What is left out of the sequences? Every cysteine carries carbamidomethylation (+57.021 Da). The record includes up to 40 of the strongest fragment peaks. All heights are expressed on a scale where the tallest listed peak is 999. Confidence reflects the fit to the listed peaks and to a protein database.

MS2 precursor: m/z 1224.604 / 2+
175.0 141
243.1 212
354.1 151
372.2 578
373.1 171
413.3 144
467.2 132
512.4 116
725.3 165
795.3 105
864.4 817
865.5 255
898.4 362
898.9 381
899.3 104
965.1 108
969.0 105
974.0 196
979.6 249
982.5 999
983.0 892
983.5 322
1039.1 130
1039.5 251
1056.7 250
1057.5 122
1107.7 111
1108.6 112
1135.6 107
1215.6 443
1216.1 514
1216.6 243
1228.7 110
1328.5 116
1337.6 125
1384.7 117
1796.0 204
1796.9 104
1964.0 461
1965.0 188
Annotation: 175.0 y1; 864.4 y7; 979.6 y8; 1107.7 y9; 1337.6 y11; 1796.0 y15; 898.9 y15^2; 1964.0 y17; 982.5 y17^2; 1039.1 y18^2; 243.1 b2; 372.2 b3; 354.1 b3-18; 467.2 b4-18; 1215.6 precursor-18^2; 373.1 b3 iso1; 865.5 y7 iso1; 1796.9 y15 iso1; 1965.0 y17 iso1
Peptide call: ELEIPAPFVDETKDPQSYVDR
Posterior probability: 90%
Modified residues: none | Matched intensity: 56% | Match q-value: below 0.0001 | Protein: Ig family protein (Nmar_0231, A9A2Z9)

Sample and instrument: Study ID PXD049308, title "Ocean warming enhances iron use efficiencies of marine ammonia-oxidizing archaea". Organism of origin: Nitrosopumilus maritimus SCM1. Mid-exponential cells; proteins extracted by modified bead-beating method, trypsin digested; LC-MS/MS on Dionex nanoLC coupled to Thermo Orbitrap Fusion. Conditions of this sample: strain: SCM1; material: whole cells; medium: trace metal clean medium with 1 mM ammonia. The proteins were cleaved with trypsin. MS instrument: Orbitrap Fusion. Fragments were measured at unit resolution, so match them within 0.5 m/z.